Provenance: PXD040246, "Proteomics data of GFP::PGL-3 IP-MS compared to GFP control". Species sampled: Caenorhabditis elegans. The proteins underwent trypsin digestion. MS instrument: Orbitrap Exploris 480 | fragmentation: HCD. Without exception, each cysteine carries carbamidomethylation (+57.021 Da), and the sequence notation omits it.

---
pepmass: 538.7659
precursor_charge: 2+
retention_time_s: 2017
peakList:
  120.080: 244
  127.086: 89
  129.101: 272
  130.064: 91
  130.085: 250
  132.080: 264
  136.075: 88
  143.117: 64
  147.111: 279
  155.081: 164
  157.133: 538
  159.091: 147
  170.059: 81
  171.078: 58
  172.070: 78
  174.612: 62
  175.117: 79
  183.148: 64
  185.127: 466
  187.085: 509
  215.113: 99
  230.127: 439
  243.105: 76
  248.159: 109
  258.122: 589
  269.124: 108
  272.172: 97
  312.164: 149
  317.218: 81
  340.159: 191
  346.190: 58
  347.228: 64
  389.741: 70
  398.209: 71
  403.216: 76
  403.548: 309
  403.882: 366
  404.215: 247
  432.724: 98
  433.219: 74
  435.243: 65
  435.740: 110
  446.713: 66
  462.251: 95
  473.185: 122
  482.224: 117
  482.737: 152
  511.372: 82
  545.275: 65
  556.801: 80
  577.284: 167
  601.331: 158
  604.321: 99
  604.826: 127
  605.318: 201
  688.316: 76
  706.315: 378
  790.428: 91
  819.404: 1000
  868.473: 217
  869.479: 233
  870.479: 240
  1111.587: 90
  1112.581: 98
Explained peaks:
m/z 147.11: y1 +K
m/z 248.16: y2 +T
m/z 347.23: y3 +V
m/z 462.25: y4 +D
m/z 577.28: y5 +D
m/z 706.32: y6 +E
m/z 819.40: y7 +L
m/z 258.12: b2 +AW
m/z 129.10: y1-H2O
m/z 130.09: y1-NH3
m/z 688.32: y6-H2O
m/z 230.13: a2
m/z 473.19: int LEDD
m/z 159.09: imm. W
First choice: AWLEDDVTK
P(correct): 0.99
Modifications: none
Formula: C48H73N11O17
Calculated monoisotopic mass: 1075.5186 Da
Error: -1.2 ppm
Bonds covered: 7 of 8
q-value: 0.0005
Source protein: Hypoxia up-regulated protein 1 (CELE_T24H7.2, Q22758)
Order not shown by the fragments: A1-W2